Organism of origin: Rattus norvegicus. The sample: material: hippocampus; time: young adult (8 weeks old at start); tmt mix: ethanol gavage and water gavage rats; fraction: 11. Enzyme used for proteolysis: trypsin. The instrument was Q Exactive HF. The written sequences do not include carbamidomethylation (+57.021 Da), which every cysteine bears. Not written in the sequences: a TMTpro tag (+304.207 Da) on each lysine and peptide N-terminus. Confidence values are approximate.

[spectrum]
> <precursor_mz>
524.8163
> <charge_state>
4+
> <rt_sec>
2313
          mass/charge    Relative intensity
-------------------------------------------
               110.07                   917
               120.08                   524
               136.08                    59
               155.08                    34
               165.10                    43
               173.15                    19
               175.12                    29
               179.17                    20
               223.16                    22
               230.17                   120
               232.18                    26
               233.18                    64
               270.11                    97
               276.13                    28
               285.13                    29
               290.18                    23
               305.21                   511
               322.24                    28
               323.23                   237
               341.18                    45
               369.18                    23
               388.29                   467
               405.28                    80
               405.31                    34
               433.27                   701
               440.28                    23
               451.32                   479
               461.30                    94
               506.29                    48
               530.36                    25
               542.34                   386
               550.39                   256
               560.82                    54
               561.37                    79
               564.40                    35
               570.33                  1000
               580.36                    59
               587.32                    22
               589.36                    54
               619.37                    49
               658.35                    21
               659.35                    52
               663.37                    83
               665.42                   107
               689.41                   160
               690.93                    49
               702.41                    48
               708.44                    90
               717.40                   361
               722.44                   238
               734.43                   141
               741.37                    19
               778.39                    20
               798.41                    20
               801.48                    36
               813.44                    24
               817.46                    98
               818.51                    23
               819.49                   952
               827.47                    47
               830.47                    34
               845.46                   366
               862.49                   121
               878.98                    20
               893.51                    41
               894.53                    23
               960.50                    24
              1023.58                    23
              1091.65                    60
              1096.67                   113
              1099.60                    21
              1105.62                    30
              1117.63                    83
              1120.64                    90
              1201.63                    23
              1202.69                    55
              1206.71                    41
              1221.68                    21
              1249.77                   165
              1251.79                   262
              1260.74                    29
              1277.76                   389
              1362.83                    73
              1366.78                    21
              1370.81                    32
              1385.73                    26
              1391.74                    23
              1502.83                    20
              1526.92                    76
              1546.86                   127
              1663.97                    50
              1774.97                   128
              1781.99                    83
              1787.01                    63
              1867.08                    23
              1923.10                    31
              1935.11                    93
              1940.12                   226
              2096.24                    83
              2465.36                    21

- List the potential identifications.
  {"QHFQKPGN(+0.98)VK": 0.99}

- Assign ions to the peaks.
    451.32 y1
  550.39 y2
  665.42 y3
  722.44 y4
  819.49 y5
  1251.79 y6
  1526.92 y8
  1663.97 y9
  433.27 b1
  570.33 b2
  717.40 b3
  845.46 b4
  1277.76 b5
  1546.86 b8
  1362.83 y7-NH3
  1260.74 b5-NH3
  405.28 a1
  542.34 a2
  689.41 a3
  817.46 a4
  1249.77 a5
  2096.24 p
  155.08 int(PG)
  270.11 int(PGN(+0.98))
  276.13 int(FQ)
  285.13 int(HF)
  369.18 int(PGN(+0.98)V)
  530.36 int(KP)
  561.37 int(QK)
  702.41 int(KPGN(+0.98))
  708.44 int(FQK)
  110.07 H immonium
  120.08 F immonium
  305.21 cleaved tag

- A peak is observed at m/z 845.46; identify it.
  That's b4 at m/z 845.46, in other words the first 4 residues (QHFQ), charge 1+.

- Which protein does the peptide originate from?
  MICOS complex subunit (Apoo, M0R7V3), residues 183 to 192.

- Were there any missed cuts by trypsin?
  No, none.